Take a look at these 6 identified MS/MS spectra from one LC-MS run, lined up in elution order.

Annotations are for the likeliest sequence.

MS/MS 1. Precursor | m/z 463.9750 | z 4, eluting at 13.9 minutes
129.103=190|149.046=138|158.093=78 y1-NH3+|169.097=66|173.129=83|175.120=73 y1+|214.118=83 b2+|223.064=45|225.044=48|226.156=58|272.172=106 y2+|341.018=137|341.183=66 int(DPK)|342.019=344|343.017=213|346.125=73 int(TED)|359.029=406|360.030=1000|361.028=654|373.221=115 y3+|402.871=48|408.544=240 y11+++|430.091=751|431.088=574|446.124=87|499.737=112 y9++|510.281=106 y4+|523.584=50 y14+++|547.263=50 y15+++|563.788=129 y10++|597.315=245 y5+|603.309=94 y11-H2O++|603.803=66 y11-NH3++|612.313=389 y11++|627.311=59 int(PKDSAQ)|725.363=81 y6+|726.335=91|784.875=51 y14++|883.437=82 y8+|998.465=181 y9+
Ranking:
1) VNATEDPKDSAQSHTPR (very high)
PTMs: none; Source protein: Translation initiation factor IF2/IF5 domain-containing protein (FUG_LOCUS179050, A0A2H3GNT0); Peptide ends: one end was not made by the enzyme; Order not shown by the fragments: V1-N2, T4-D6, S10-A11

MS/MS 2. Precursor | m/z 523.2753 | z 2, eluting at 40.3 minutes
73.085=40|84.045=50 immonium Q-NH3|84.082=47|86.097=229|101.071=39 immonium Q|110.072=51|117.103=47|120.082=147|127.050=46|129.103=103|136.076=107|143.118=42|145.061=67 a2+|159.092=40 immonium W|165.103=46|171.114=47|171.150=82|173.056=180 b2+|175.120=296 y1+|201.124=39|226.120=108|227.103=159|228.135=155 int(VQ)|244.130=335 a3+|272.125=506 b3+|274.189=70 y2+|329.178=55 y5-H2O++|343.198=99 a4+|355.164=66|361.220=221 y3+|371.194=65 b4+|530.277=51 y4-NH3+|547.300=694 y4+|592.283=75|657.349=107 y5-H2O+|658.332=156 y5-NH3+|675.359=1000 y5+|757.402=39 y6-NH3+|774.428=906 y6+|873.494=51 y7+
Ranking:
1) N(+0.98)GVVQWSVR (very high)
PTMs: deamidation on N1; Source protein: Ribosomal protein L5 C-terminal domain-containing protein (FUG_LOCUS421445, A0A2H3HU00); Order not shown by the fragments: N1-G2

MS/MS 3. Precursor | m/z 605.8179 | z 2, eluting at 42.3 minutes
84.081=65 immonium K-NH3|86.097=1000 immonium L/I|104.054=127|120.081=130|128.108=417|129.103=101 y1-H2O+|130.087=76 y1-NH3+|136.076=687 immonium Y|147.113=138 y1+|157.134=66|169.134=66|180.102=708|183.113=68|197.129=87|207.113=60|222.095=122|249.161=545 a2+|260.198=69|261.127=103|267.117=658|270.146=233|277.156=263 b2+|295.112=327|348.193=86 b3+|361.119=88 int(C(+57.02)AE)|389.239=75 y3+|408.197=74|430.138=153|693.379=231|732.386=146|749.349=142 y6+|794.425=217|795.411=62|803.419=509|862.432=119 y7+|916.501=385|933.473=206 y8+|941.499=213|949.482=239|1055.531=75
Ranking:
1) LYALC(+57.02)AELEK picked at isotope +1 (high)
PTMs: carbamidomethylation on C5; Source protein: D-arabinono-1,4-lactone oxidase (FUG_LOCUS55292, A0A2H3FKY1); Order not shown by the fragments: L1-Y2, C5-E7, L8-E9

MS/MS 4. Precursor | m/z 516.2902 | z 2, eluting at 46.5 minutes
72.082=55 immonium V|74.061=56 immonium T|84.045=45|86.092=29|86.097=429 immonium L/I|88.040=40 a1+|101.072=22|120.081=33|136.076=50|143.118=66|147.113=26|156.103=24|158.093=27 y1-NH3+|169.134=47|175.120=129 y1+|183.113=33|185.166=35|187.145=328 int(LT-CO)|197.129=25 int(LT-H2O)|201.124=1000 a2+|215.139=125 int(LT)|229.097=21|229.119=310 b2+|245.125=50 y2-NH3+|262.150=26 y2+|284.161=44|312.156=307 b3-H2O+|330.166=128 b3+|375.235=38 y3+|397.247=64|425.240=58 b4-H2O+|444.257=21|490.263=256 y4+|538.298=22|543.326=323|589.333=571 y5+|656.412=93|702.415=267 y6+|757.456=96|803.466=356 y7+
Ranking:
1) DLTIVS(+27.99)LSR (high)
PTMs: formylation on S6; Order not shown by the fragments: D1-L2

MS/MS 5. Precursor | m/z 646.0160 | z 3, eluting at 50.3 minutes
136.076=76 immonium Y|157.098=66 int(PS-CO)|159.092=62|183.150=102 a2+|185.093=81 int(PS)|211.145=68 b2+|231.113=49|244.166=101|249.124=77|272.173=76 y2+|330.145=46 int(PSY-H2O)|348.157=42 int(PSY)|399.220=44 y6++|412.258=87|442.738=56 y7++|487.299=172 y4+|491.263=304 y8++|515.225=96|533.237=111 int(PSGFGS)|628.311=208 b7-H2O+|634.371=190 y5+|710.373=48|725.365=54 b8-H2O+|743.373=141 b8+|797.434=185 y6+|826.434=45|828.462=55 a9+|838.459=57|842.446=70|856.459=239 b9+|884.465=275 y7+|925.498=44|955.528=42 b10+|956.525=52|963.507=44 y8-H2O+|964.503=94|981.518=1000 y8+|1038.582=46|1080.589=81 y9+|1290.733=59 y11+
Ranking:
1) IPSGFGSPIVPSYFSKPR (very high)
PTMs: none; Source protein: Band 7 domain-containing protein (FUG_LOCUS89535, A0A2H3H408); Peptide ends: one end was not made by the enzyme; Order not shown by the fragments: I1-P2, S3-S7, S15-K16, P17-R18

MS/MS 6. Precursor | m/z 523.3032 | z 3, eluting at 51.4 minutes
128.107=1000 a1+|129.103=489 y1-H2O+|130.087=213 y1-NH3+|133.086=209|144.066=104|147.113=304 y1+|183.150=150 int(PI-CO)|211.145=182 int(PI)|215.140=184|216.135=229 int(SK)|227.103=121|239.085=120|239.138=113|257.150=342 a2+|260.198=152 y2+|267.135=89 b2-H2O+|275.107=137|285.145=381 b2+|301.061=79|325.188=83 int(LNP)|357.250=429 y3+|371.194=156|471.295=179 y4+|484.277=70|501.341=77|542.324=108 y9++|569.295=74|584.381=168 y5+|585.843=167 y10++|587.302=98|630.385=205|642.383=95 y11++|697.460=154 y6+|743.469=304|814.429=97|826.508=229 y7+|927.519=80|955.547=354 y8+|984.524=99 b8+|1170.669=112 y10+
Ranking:
1) (+42.01)-LEISKEELLNPIK (high)
PTMs: acetylation on the N-terminus; Order not shown by the fragments: L1-E2

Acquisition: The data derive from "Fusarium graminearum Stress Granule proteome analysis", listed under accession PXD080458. Biological source: Fusarium graminearum. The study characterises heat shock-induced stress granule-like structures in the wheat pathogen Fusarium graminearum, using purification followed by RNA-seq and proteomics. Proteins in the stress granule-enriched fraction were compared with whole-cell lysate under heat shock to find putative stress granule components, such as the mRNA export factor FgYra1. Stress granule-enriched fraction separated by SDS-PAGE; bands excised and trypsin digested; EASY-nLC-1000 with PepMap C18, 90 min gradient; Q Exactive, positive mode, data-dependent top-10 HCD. Sample conditions: extract: stress granule-enriched fraction. Protein digestion was performed with trypsin. Spectrometer: Q Exactive.